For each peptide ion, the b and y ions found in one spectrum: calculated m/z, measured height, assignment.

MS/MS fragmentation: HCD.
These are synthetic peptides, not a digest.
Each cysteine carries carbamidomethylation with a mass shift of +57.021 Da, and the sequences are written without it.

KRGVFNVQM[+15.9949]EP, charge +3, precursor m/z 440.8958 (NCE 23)
116.071 729 y1
221.150 7 b4++
245.113 8 y2
294.684 13 b5++
351.706 24 b6++
392.149 10 y3
401.240 65 b7++
465.269 346 b8++
538.787 483 b9++
588.362 18 b5
603.308 999 b10++
702.405 17 b6
801.473 33 b7
929.532 35 b8

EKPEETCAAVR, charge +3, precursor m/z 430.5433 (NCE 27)
173.116 19 y3++
175.119 138 y1
208.634 28 y4++
258.145 23 b2
274.187 183 y2
288.650 107 y5++
307.145 2 b5++
339.174 55 y6++
345.224 619 y3
355.198 4 b3
357.669 8 b6++
416.262 999 y4
437.684 7 b7++
484.240 19 b4
516.743 99 y9++
576.292 470 y5
580.790 20 y10++
613.283 65 b5
677.340 89 y6
714.330 48 b6
806.383 35 y7
874.361 16 b7
935.425 22 y8
945.398 6 b8
1032.478 2 y9

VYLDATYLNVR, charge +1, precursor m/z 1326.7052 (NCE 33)
175.119 250 y1
263.139 102 b2
274.187 74 y2
376.223 28 b3
388.230 55 y3
491.250 69 b4
501.314 61 y4
562.287 43 b5
663.335 69 b6
664.378 64 y5
765.425 47 y6
826.398 42 b7
836.462 999 y7
939.482 16 b8
951.489 43 y8
1053.525 16 b9
1064.573 15 y9
1152.594 19 b10
1227.637 11 y10

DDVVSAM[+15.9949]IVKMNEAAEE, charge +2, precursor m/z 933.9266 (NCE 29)
148.060 221 y1
231.061 166 b2
277.103 142 y2
330.130 999 b3
348.140 104 y3
429.198 189 b4
516.230 95 b5
587.267 116 b6
724.842 167 b13++
847.387 202 b8
921.398 245 y8
946.455 135 b9
1020.467 255 y9
1133.551 94 y10
1205.590 107 b11
1438.655 94 y13

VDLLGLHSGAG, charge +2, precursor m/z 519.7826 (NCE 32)
147.076 55 y2
215.103 637 b2
291.130 28 y4
328.187 439 b3
356.193 20 y8++
412.735 21 y9++
428.189 566 y5
441.271 11 b4
498.292 17 b5
541.273 104 y6
598.294 999 y7
611.376 7 b6
711.378 621 y8
748.435 11 b7
824.462 362 y9
892.489 14 b9
939.489 322 y10

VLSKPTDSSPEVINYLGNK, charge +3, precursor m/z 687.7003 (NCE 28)
147.113 136 y1
216.134 66 y4++
261.156 130 y2
300.192 143 b3
318.177 349 y3
431.261 180 y4
571.290 209 b11++
573.811 999 y10++
594.325 177 y5
620.825 139 b12++
660.843 80 y12++
708.367 665 y6
741.414 84 b7
815.920 72 b15++
817.407 65 y15++
821.452 708 y7
828.446 175 b8
881.455 178 y16++
915.478 509 b9
920.520 414 y8
924.971 92 y17++
1049.563 136 y9
1141.573 357 b11
1146.615 185 y10
1240.642 117 b12

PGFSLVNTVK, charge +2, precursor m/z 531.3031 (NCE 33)
147.113 332 y1
155.081 914 b2
246.181 107 y2
302.150 243 b3
347.229 128 y3
389.182 126 b4
461.272 283 y4
502.266 157 b5
560.340 351 y5
601.334 121 b6
673.424 231 y6
715.377 49 b7
760.456 701 y7
816.425 69 b8
907.525 460 y8
964.546 999 y9

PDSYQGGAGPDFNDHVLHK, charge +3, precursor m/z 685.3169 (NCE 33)
147.113 278 y1
213.087 999 b2
284.172 448 y2
300.119 691 b3
317.195 47 y5++
397.256 371 y3
463.182 149 b4
496.324 160 y4
505.264 228 y8++
591.241 259 b5
611.304 391 y10++
633.383 401 y5
639.815 406 y11++
648.262 40 b6
675.333 113 y12++
703.844 197 y13++
705.284 56 b7
732.355 572 y14++
748.410 188 y6
776.321 57 b8
779.813 140 b15++
796.384 129 y15++
833.342 60 b9
862.453 300 y7
877.916 113 y16++
921.432 216 y17++
978.945 142 y18++
1009.521 271 y8
1045.422 164 b11
1124.548 134 y9
1221.601 191 y10
1278.623 233 y11
1463.703 52 y14

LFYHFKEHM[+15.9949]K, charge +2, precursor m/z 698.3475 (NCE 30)
147.113 145 y1
261.160 850 b2
294.148 507 y2
431.207 211 y3
486.740 670 y7++
560.250 138 y4
561.282 317 b4
568.271 999 y8++
625.295 431 b9++
641.805 618 y9++
688.345 424 y5
708.350 217 b5
835.413 754 y6
836.445 180 b6
972.472 550 y7
1102.547 172 b8
1135.535 128 y8

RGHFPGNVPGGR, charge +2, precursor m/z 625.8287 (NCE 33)
175.119 656 y1
214.130 85 b2
351.189 180 b3
383.691 141 b7++
386.215 481 y4
433.225 164 b8++
485.283 131 y5
498.257 339 b4
519.267 109 y10++
547.778 67 y11++
599.326 90 y6
656.347 68 y7
753.400 999 y8
766.374 233 b7
865.443 560 b8
900.469 261 y9
1037.528 189 y10
1076.538 316 b11
1094.549 508 y11

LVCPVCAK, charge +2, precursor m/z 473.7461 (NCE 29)
147.113 48 y1
213.160 319 b2
218.150 42 y2
287.655 59 y5++
367.670 584 y6++
373.190 124 b3
378.181 340 y3
417.204 18 y7++
477.249 141 y4
574.302 958 y5
734.332 999 y6
833.401 86 y7

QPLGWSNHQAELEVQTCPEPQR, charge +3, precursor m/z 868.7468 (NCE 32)
175.119 271 y1
226.119 150 b2
339.203 73 b3
393.682 66 y6++
400.230 638 y3
460.722 120 b8++
529.273 62 y4
626.326 999 y5
786.356 489 y6
887.404 853 y7
1015.463 693 y8
1114.531 418 y9
1243.574 258 y10
1356.658 131 y11
1485.700 134 y12
1556.737 117 y13

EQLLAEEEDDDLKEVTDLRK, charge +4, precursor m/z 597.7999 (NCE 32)
147.113 178 y1
208.653 70 y3++
258.108 401 b2
303.214 57 y2
316.690 63 y5++
371.193 206 b3
416.298 787 y3
482.919 47 y12+++
484.277 90 b4
494.793 130 y8++
531.325 195 y4
551.335 190 y9++
555.314 115 b5
608.848 217 y10++
632.373 443 y5
635.641 88 y16+++
666.362 365 y11++
684.356 84 b6
723.875 631 y12++
731.441 171 y6
788.397 755 y13++
813.399 73 b7
852.918 999 y14++
860.484 369 y7
917.439 437 y15++
952.958 619 y16++
988.579 159 y8
1009.500 53 y17++
1101.663 73 y9
1331.717 57 y11

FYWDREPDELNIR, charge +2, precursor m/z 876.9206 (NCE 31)
175.119 295 y1
311.139 65 b2
515.330 232 y4
571.302 999 y9++
628.815 72 y10++
644.373 650 y5
768.346 76 b5
856.452 445 y7
897.389 226 b6
985.495 155 y8
1109.469 563 b8
1238.511 151 b9